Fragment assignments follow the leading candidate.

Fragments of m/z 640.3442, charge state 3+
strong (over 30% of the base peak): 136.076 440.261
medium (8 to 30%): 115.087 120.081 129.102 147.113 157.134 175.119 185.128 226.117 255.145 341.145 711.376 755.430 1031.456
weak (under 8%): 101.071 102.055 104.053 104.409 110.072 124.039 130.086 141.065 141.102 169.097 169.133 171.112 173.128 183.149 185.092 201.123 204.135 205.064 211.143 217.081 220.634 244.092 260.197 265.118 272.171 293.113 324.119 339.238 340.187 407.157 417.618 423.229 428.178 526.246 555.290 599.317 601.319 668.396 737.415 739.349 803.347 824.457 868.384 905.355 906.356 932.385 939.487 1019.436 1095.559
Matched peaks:
Imm-Q: 101.071
Imm-E: 102.055
y1: 175.119
y4 2+: 220.634
y2-NH3: 255.145
y2: 272.171
b3: 339.238
internal-PLE: 340.187
internal-PQD: 341.145
y4-NH3: 423.229
internal-SPQD: 428.178
y4: 440.261
y5: 555.290
b6: 668.396
y7: 711.376
b7-H2O: 737.415
b7: 755.430
y8: 824.457
y9: 939.487
b10: 1095.559
Top candidate: KPLETVSPQDLGVDPAPR
Conf.: 0.99
Competing matches: -
Mods: none
Error: -2.7 ppm
Matched intensity: 45%

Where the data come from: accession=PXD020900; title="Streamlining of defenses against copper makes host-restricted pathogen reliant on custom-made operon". The biological source of the sample is Bordetella bronchiseptica. The sample: material: cells; medium: Stainer-Scholte medium. The proteins had been digested by trypsin. Acquired on Q Exactive.